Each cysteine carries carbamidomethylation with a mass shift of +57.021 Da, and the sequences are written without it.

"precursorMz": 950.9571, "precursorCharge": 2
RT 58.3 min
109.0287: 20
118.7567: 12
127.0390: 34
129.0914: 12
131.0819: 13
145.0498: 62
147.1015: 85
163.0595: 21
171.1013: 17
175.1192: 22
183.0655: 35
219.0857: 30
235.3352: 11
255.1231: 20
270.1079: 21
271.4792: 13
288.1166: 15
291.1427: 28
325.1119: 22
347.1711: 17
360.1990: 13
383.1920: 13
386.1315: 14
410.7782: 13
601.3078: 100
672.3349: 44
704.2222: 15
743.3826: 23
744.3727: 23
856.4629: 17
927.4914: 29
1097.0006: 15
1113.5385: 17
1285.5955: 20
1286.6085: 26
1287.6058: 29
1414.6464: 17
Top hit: ASELSGAGDGEALAAPGSAGGR
Est. probability: 90%
Modified residues: none; Chemical formula: C76H125N25O32; Intensity explained: 41%; Protein match: Uncharacterized protein (CHLRE_01g034500v5, A0A2K3E742); Species: Chlamydomonas reinhardtii; Order not fixed by the main ion series: A1-E3, L4-A7, G8-E11, P16-S18, A19-G21
Peak identities: 601.3078: y(7) | 672.3349: y(8) | 1287.6058: y(15) iso2 | 927.4914: y(11) | 1286.6085: y(15) iso1 | 743.3826: y(9) | 175.1192: y(1) | 270.1079: b(3)-H2O | 1285.5955: y(15) | 856.4629: y(10) | 288.1166: b(3) | 360.1990: y(4) | 131.0819: a(2) | 383.1920: b(4)-H2O

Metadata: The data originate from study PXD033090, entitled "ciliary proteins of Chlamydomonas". The sample is from Chlamydomonas reinhardtii. Sample conditions: strain: 21gr (CC-1690, mt+); genotype: wild type; material: cilia. Digestion: trypsin. Recorded with HCD fragmentation (instrument: Q Exactive HF).